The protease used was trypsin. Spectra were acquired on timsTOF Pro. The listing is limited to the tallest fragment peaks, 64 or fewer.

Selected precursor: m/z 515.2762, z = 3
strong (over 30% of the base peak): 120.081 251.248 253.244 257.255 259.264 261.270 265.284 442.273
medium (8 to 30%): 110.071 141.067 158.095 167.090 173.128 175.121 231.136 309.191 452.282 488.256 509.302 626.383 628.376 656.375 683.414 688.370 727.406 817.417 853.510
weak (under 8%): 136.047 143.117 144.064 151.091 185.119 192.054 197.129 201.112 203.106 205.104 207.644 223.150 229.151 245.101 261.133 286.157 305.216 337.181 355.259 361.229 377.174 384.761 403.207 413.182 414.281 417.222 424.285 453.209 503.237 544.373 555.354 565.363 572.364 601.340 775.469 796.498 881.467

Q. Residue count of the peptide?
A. The peptide is 11 residues long.

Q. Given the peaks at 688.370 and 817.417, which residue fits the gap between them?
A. The spacing of 129.047 matches glutamate (E), whose residue mass is 129.043.

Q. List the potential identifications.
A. (+304.21)-FGFAESIANQR
Est. probability: 0.99

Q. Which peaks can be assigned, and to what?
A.
120.081: immonium F
509.302: b2
488.256: y4
628.376: a3
688.370: y6
452.282: b1
727.406: b4
175.121: y1
656.375: b3
158.095: y1-NH3
817.417: y7
601.340: y5
305.216: intact tag
424.285: a1
417.222: y3

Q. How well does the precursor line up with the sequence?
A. Error in ppm: -3.1 (calculated m/z 515.2778).